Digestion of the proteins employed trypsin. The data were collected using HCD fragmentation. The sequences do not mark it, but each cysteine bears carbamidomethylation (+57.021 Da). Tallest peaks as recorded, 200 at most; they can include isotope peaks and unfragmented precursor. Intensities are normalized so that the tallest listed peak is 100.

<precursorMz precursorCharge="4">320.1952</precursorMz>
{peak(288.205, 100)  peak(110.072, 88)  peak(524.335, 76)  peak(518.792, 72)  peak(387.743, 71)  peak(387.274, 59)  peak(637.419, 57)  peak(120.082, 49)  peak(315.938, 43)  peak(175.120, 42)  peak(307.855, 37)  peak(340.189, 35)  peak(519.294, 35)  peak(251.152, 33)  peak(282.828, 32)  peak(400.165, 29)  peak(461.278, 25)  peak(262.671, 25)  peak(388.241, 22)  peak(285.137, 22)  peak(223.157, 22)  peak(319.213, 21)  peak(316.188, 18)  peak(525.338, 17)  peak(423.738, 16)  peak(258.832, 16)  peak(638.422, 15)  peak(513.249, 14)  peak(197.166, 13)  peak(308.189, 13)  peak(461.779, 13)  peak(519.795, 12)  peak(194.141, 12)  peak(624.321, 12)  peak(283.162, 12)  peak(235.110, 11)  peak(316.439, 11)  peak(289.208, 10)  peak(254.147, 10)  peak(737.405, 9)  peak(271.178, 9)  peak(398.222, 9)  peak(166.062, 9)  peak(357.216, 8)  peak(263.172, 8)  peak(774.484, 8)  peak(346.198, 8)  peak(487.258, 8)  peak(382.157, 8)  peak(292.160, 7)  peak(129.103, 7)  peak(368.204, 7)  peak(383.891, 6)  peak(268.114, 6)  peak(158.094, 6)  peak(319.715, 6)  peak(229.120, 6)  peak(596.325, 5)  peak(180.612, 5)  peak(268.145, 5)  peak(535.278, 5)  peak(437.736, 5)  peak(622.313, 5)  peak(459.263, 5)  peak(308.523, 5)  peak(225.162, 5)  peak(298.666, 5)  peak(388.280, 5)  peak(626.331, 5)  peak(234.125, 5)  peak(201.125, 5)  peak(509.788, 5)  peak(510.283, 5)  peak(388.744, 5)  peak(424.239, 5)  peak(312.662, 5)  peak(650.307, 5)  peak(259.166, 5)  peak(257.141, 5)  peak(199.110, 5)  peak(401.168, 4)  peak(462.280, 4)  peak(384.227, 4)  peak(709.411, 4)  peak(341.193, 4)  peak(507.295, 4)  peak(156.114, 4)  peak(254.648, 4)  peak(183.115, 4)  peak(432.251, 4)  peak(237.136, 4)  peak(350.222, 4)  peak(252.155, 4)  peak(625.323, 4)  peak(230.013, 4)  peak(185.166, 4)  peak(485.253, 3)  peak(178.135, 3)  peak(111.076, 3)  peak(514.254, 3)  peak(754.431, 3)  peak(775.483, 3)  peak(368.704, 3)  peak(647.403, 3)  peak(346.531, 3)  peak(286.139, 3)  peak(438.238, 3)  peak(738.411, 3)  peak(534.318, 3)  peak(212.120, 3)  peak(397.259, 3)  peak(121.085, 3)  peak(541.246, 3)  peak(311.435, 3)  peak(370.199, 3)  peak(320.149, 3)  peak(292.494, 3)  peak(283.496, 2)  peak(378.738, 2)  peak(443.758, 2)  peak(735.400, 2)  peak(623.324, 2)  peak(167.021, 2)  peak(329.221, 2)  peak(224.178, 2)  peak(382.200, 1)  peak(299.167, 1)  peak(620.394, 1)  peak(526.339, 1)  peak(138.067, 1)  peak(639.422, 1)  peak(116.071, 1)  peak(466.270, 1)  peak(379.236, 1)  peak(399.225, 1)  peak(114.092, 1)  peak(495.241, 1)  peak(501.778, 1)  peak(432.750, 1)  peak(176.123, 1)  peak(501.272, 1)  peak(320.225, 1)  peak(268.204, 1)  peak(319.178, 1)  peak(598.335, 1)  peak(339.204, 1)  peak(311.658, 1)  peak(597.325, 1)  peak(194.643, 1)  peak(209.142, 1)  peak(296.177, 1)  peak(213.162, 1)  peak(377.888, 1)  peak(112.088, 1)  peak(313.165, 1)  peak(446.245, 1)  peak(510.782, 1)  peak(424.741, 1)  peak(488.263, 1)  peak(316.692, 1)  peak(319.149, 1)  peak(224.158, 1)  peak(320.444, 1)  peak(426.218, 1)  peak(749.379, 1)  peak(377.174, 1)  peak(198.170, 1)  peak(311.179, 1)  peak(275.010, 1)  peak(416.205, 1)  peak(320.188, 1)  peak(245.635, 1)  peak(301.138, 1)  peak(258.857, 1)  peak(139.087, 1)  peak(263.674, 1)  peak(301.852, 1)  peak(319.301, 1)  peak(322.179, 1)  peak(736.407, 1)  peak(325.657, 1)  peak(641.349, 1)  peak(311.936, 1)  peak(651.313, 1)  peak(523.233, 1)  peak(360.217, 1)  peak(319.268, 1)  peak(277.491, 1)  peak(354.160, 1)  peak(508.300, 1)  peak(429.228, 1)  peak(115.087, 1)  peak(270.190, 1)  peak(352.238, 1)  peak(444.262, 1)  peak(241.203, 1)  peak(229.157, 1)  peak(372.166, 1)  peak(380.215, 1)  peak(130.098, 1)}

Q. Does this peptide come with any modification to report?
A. No modifications to list.

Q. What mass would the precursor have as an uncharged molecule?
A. Subtract 1.00728 from the m/z and multiply the result by 4: 1276.752 Da.

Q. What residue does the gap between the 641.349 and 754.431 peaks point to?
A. The spacing comes out at 113.082. That corresponds to leucine or isoleucine (L/I), residue mass 113.084.

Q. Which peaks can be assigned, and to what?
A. imm(H) 110.07; imm(H) iso1 111.08; imm(R-NH3) 112.09; imm(F) 120.08; imm(F) iso1 121.09; y1-NH3 158.09; y1 175.12; y1 iso1 176.12; internal VL-CO 185.17; y3++ 194.14; y3++ iso1 194.64; internal ID-CO 201.13; internal HV-CO 209.14; internal VL 213.16; internal HL-CO 223.16; internal HL-CO iso1 224.16; b2-H2O 224.18; b2-NH3 225.16; internal ID 229.12; internal HV 237.14; internal HL 251.15; internal HL iso1 252.16; internal FH-CO 257.14; y6+++ 258.83; y6+++ iso1 259.17; y4++ 262.67; y4++ iso1 263.17; y4++ iso2 263.67; y2-NH3 271.18; internal FH 285.14; internal FH iso1 286.14; y2 288.21; y2 iso1 289.21; y7+++ 307.86; y7+++ iso1 308.19; y7+++ iso2 308.52; b5-NH3++ 312.66; b5-NH3++ iso1 313.17; precursor-NH3++++ 315.94; precursor-NH3++++ iso1 316.19; precursor-NH3++++ iso2 316.44; precursor-NH3++++ iso3 316.69; a3 329.22; b3-H2O 339.20; b3-NH3 340.19; b3-NH3 iso1 341.19; y8+++ 346.20; y8+++ iso1 346.53; internal LHV 350.22; b3 357.22; y9+++ 383.89; y9+++ iso1 384.23; y3 387.27; y6++ 387.74; y6++ iso1 388.24; y3 iso1 388.28; y6++ iso2 388.74; internal FHL 398.22; internal FHL iso1 399.23; internal DFH 400.17; internal DFH iso1 401.17; b7-NH3++ 437.74; b7-NH3++ iso1 438.24; b7++ 446.25; y7++ 461.28; y7++ iso1 461.78; y7++ iso2 462.28; b4-NH3 487.26; b4-NH3 iso1 488.26; y8-H2O++ 509.79; y8-NH3++ 510.28; y8-NH3++ iso1 510.78; internal IDFH 513.25; internal IDFH iso1 514.25; y8++ 518.79; y8++ iso1 519.29; y8++ iso2 519.80; y4 524.34; y4 iso1 525.34; y4 iso2 526.34; internal FHLH 535.28; y5-NH3 620.39; b5-NH3 624.32; b5-NH3 iso1 625.32; y5 637.42; y5 iso1 638.42; y5 iso2 639.42; b5 641.35; b6-NH3 737.41; b6-NH3 iso1 738.41; b6 754.43; y6 774.48; y6 iso1 775.48

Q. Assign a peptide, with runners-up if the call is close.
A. KIDFHLHVLR
Match probability: 99%
Lower-ranked matches: n/a